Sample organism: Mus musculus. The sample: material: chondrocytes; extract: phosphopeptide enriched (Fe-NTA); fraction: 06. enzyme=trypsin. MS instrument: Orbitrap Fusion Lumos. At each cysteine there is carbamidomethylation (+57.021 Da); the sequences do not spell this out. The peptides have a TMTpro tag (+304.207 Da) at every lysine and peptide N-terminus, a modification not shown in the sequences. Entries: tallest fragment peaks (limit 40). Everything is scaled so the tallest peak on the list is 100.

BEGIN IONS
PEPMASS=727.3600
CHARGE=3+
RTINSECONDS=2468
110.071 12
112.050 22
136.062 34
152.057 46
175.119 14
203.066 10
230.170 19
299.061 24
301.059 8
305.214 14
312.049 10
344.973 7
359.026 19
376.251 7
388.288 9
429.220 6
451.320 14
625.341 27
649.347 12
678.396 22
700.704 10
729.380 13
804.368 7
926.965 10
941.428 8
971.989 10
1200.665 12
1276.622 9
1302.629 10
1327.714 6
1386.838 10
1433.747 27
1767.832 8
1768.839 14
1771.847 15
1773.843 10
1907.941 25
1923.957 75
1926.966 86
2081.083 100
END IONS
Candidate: AASDSCKEPVANS[Phospho]R
P(correct): 90%
Error: -0.4 ppm | Intensity explained: 18% | Bond coverage: 4 of 13 | Order not shown by the fragments: A2-D4, S5-E8, P9-S13
Fragment assignments:
175.119  y1
376.251  b1
649.347  b4
729.380  b8++
429.220  y4-H3PO4
625.341  y6-H3PO4
1433.747  y10-H3PO4
1907.941  b13-H3PO4
305.214  cleaved tag